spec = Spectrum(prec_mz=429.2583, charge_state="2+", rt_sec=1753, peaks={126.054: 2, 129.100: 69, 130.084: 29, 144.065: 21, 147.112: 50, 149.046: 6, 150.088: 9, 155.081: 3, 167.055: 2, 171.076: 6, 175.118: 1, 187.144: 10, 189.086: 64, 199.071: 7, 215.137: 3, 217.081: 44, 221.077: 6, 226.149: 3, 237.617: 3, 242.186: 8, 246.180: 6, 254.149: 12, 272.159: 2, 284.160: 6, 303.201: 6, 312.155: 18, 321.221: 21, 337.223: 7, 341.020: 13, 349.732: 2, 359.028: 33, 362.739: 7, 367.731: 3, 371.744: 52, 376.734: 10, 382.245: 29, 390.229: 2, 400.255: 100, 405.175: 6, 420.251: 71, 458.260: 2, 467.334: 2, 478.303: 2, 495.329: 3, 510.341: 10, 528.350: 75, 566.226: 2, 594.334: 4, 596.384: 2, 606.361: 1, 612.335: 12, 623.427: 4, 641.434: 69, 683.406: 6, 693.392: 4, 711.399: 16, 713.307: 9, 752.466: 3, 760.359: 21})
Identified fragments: y1 at 147.112; y2 at 246.180; y3 at 303.201; y4 at 400.255; y5 at 528.350; y6 at 641.434; y6(2+) at 321.221; y7(2+) at 371.744; b2 at 217.081; b4 at 458.260; b6 at 612.335; b7 at 711.399; y1-NH3 at 130.084; y4-H2O at 382.245; y7-H2O(2+) at 362.739; b2-H2O at 199.071; b3-H2O at 312.155; b7-H2O at 693.392; a2 at 189.086; a7 at 683.406; precursor-H2O(2+) at 420.251; internal-PG at 155.081; internal-TI-CO at 187.144; internal-TI at 215.137; internal-IK at 242.186; internal-PGV at 254.149
Call: DTIKPGVK
Reliability: very strong
Lower-ranked matches: none in contention
Modified residues: none; Error: +0.3 ppm; Bond coverage: 7 of 7; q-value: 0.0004; Source protein: thioredoxin-dependent peroxiredoxin (HPBE_LOCUS24496, A0A183GP77); Location: 179-186; Organism: Heligmosomoides polygyrus; Measured neutral mass: 856.502 Da; Order taken from the database: none

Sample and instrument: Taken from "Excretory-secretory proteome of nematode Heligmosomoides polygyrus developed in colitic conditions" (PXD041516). Sample origin: Heligmosomoides polygyrus bakeri. Sample details: material: excretory-secretory products; time: L4 stage (6 days post infection). Cleaved with trypsin. Spectra were acquired on LTQ Orbitrap Elite.